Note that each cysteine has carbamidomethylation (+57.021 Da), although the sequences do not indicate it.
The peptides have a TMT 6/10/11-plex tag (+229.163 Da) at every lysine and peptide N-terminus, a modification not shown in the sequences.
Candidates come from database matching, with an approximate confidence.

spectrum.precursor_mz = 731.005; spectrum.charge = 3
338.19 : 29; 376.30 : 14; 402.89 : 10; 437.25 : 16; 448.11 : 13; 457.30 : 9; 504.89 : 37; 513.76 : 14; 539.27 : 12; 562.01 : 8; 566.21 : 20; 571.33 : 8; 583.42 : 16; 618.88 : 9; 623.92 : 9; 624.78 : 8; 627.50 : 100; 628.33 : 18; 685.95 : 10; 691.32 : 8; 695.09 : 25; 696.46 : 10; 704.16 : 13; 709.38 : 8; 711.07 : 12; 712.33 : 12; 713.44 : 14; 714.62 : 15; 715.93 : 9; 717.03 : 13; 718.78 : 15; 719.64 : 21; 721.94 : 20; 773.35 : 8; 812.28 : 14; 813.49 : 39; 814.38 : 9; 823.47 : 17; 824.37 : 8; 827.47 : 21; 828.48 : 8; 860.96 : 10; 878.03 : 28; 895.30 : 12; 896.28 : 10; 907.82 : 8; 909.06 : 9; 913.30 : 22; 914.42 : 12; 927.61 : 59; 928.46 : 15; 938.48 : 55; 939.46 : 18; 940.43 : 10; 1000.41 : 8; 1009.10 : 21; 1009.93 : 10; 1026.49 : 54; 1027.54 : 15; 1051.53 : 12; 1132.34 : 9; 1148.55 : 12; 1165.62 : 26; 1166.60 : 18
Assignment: DCFCTINLDQEEVYR
Assignment confidence: 99%
Close rivals: none found
Modifications: only the fixed ones; Bond coverage: 10 of 14; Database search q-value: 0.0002; Neutral mass: 2189.993 Da; Order not shown by the fragments: D1-C4, Q10-E11
What each peak is:
338.19	y2
437.25	y3
566.21	y4
583.42	y9++
627.50	b8++
812.28	b4
813.49	b11++
823.47	y6
824.37	y6 M+1
878.03	b12++
895.30	b5-H2O
913.30	b5
914.42	b5 M+1
927.61	b13++
938.48	y7
939.46	y7 M+1
1009.10	b14++
1026.49	b6
1027.54	b6 M+1
1051.53	y8
1165.62	y9
1166.60	y9 M+1

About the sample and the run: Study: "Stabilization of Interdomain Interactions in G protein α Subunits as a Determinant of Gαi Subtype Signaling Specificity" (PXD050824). Organism: Homo sapiens. Proximity-labeling proteomics compared the interaction partners of the closely related G protein subunits Gαi1 and Gαi2 to explain why Gαi1 engages targets such as PDZ-RhoGEF more strongly. Labeled proteins were digested on bead, multiplexed with TMT 11-plex and fractionated, so each run mixes all conditions. Protein cleavage by trypsin. The spectra come from Orbitrap Fusion, and fragmentation was by CID. Low-resolution MS/MS; allow 0.5 m/z on fragment masses.